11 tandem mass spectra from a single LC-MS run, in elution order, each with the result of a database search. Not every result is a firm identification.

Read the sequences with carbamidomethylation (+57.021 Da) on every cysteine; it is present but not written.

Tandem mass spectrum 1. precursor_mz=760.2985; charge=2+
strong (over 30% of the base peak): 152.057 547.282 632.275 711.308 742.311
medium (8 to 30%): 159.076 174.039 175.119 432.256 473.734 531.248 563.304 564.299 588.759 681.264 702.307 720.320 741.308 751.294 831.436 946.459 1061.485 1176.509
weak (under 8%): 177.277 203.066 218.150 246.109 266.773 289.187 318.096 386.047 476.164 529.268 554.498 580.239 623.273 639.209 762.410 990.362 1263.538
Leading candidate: SASDDDS[+79.9663]SKDGTVR, confident, 98%
Precursor neutral mass: 1518.582 Da
Peak annotations:
- b2, 159.076
- y1, 175.119
- SD internal, 203.066
- b3, 246.109
- y4, 432.256
- y9-H3PO4++, 473.734
- b5, 476.164
- y5-H2O, 529.268
- y10-H3PO4++, 531.248
- y5, 547.282
- y10++, 580.239
- y11-H3PO4++, 588.759
- y12-H3PO4++, 632.275
- y12++, 681.264
- precursor-H3PO4++, 711.308
- precursor-H2O++, 751.294
- y7, 762.410
- y8-H3PO4, 831.436
- y9-H3PO4, 946.459
- b10-H3PO4, 990.362
- y10-H3PO4, 1061.485
- y11-H3PO4, 1176.509
- y12-H3PO4, 1263.538

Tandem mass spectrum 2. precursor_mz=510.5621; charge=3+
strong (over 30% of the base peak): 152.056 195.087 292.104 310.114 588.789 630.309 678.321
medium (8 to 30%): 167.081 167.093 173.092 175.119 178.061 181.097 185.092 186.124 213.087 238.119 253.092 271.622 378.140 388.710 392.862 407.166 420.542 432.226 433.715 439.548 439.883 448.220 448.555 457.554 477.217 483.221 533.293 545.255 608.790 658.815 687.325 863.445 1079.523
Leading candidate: ATT[+79.9663]PSESDKAESVK, fairly confident, 90%
Precursor neutral mass: 1528.664 Da
Peak annotations:
- b2, 173.092
- y7++, 388.710
- y11+++, 392.862
- y8++, 432.226
- y5, 533.293
- y11++, 588.789
- y12-H3PO4++, 630.309
- y8, 863.445
- y10, 1079.523

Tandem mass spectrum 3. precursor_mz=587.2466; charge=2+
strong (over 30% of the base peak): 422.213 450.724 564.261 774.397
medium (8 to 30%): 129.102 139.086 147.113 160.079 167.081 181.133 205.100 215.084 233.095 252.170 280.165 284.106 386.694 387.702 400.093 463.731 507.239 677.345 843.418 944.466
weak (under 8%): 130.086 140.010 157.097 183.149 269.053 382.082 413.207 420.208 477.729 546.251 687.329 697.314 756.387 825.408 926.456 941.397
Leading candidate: MTS[+79.9663]PIGSGSEK, confident, 99%
Precursor neutral mass: 1172.479 Da
Peak annotations:
- y1-H2O, 129.102
- y1-NH3, 130.086
- y1, 147.113
- a2, 205.100
- b2-H2O, 215.084
- b2, 233.095
- TS[+79.9663] internal, 269.053
- b3-H2O, 382.082
- y8++, 387.702
- b3, 400.093
- y4, 420.208
- y9-H3PO4++, 422.213
- y5, 507.239
- y6-H2O, 546.251
- y6, 564.261
- y7, 677.345
- y8-H2O, 756.387
- y8, 774.397
- y9-H3PO4, 843.418
- y9, 941.397
- y10-H3PO4, 944.466

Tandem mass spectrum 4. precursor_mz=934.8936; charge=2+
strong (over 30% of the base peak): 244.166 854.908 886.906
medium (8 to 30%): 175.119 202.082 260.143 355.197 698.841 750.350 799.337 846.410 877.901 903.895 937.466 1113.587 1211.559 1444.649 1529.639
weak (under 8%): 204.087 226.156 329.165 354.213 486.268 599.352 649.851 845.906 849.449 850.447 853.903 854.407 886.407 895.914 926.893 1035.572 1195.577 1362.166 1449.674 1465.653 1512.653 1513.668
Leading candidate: KMS[+79.9663]TM[+15.9949]SEESYLNQPK, tentative, 50% / KMSTM[+15.9949]S[+79.9663]EESYLNQPK, doubtful, 30% / KMST[+79.9663]M[+15.9949]SEESYLNQPK, doubtful, 10%
Localization is not certain.
Precursor neutral mass: 1867.773 Da
Peak annotations (first sequence):
- y2-H2O, 226.156
- y2, 244.166
- b2, 260.143
- b3-H3PO4, 329.165
- y3-H2O, 354.213
- y3-NH3, 355.197
- y4, 486.268
- y5, 599.352
- y7, 849.449
- y7 M+1, 850.447

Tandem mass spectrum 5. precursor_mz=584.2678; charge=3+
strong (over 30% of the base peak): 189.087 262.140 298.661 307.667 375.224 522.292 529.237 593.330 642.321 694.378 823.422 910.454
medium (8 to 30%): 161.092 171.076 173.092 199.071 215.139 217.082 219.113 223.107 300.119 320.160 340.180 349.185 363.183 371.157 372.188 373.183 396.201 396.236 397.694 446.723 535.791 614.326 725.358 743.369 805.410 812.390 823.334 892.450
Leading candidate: SERSS[+79.9663]ITSETAFIDK, tentative, 60% / SERS[+79.9663]SITSETAFIDK, doubtful, 35%
Localization is not certain.
Precursor neutral mass: 1749.782 Da
Peak annotations (first sequence):
- TA internal, 173.092
- a2, 189.087
- b2-H2O, 199.071
- IT internal, 215.139
- b2, 217.082
- AF internal, 219.113
- y2, 262.140
- TAF internal, 320.160
- b7-H3PO4++, 372.188
- b3, 373.183
- y3, 375.224
- y8-H2O++, 446.723
- y4, 522.292
- b5-H3PO4, 529.237
- y5, 593.330
- b6-H3PO4, 642.321
- y6, 694.378
- b7-H3PO4, 743.369
- y7-H2O, 805.410
- b7-H2O, 823.334
- y7, 823.422
- y8-H2O, 892.450
- y8, 910.454

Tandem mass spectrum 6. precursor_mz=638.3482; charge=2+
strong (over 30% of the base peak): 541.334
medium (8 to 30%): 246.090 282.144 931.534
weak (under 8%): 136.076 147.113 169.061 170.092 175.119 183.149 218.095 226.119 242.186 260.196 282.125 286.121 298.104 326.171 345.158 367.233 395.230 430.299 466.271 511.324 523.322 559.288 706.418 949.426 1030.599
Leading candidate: NMVPQYAVVVR, leaning, 70%
Precursor neutral mass: 1274.682 Da
Peak annotations:
- Imm-Y, 136.076
- y1, 175.119
- a2, 218.095
- b2, 246.090
- b3, 345.158
- y8++, 466.271
- PQYAV internal, 559.288
- y6, 706.418
- y8, 931.534
- y9, 1030.599

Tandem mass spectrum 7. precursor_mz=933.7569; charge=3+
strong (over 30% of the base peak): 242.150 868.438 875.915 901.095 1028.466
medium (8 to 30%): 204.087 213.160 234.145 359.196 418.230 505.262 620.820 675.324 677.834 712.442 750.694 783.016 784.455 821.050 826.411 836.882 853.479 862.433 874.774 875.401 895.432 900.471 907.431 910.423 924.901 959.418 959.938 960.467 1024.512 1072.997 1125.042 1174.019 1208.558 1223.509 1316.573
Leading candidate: unknown
Precursor neutral mass: 2798.249 Da

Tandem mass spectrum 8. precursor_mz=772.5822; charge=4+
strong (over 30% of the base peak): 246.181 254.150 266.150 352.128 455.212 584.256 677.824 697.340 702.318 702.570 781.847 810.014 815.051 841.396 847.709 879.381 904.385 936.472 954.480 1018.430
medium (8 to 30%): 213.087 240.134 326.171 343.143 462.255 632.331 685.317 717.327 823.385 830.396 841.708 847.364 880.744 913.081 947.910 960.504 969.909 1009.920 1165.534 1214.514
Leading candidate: EKPDLEELPMNMEDNEDAES[+79.9663]TKSEVK, leaning, 65% / EKPDLEELPMNMEDNEDAEST[+79.9663]KSEVK, doubtful, 20%
Localization is not certain.
Precursor neutral mass: 3086.300 Da
Peak annotations (first sequence):
- b2-H2O, 240.134
- y2, 246.181
- PDL internal, 326.171
- PMN internal, 343.143
- PDLE internal, 455.212
- y4, 462.255
- PDLEE internal, 584.256
- PDLEEL internal, 697.340
- y13-H3PO4++, 717.327
- y14-H3PO4++, 781.847
- b7-H2O, 823.385
- b7, 841.396
- y15-H3PO4++, 847.364
- y16-H3PO4++, 904.385
- b8-H2O, 936.472
- b8, 954.480
- y9-H3PO4, 960.504
- y17-H3PO4++, 969.909
- y18-H3PO4++, 1018.430
- b10-NH3, 1165.534

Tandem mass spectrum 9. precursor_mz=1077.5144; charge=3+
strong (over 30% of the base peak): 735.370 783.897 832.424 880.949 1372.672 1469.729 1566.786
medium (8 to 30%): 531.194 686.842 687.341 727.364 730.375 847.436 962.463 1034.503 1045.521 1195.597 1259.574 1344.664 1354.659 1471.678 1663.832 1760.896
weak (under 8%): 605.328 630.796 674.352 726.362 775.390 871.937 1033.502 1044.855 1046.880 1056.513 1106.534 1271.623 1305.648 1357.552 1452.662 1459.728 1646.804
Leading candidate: FDKTLS[+79.9663]PTEEELPPPPPELADSNQGGTKR, fairly confident, 85% / FDKTLSPT[+79.9663]EEELPPPPPELADSNQGGTKR, doubtful, 5%
Localization is not certain.
Precursor neutral mass: 3229.521 Da
Peak annotations (first sequence):
- b5, 605.328
- b6-H3PO4, 674.352
- y13++, 686.842
- y13++ M+1, 687.341
- y14-H2O++, 726.362
- y14++, 735.370
- y15++, 783.897
- y16++, 832.424
- y8, 847.436
- y17-H2O++, 871.937
- y17++, 880.949
- y9, 962.463
- y10, 1033.502
- y10 M+1, 1034.503
- precursor-H3PO4+++, 1044.855
- b11-H3PO4, 1259.574
- y13-H2O, 1354.659
- b11, 1357.552
- y13, 1372.672
- y14, 1469.729
- y15, 1566.786
- y16-NH3, 1646.804
- y16, 1663.832
- y17, 1760.896

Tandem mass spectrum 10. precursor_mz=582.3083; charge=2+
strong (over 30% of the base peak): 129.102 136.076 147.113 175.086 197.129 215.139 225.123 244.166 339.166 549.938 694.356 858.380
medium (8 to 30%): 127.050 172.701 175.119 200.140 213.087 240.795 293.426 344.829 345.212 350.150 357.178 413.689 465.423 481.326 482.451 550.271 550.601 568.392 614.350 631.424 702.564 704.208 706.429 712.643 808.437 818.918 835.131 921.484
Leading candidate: no confident match
Precursor neutral mass: 1162.602 Da

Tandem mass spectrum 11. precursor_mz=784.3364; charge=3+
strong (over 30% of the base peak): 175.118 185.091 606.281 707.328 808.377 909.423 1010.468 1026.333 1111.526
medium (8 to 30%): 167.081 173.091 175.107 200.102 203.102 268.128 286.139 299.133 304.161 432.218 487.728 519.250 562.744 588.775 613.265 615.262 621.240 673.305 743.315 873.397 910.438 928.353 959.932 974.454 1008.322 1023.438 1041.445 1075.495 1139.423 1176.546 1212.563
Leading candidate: TAGS[+79.9663]PGSSDEGITTTTTTSSQER, leaning, 80% / TAGSPGS[+79.9663]SDEGITTTTTTSSQER, doubtful, 10% / TAGSPGSS[+79.9663]DEGITTTTTTSSQER, doubtful, 10%
Localization is not certain.
Precursor neutral mass: 2349.987 Da
Peak annotations (first sequence):
- b2, 173.091
- TT-CO internal, 175.107
- y1, 175.118
- TT-H2O internal, 185.091
- TT internal, 203.102
- b4-H3PO4, 299.133
- y2, 304.161
- y3, 432.218
- y4, 519.250
- y5, 606.281
- y6, 707.328
- y7, 808.377
- y8, 909.423
- b11-H3PO4, 928.353
- b11-H2O, 1008.322
- y9, 1010.468
- b11, 1026.333
- b12-H3PO4, 1041.445
- y10, 1111.526
- b12, 1139.423
- y11, 1212.563

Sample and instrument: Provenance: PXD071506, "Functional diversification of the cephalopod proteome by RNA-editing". Organisms in this study: Homo sapiens and Doryteuthis pealeii. The protease here was trypsin. MS2 spectra: HCD, acquired on Orbitrap Exploris 480.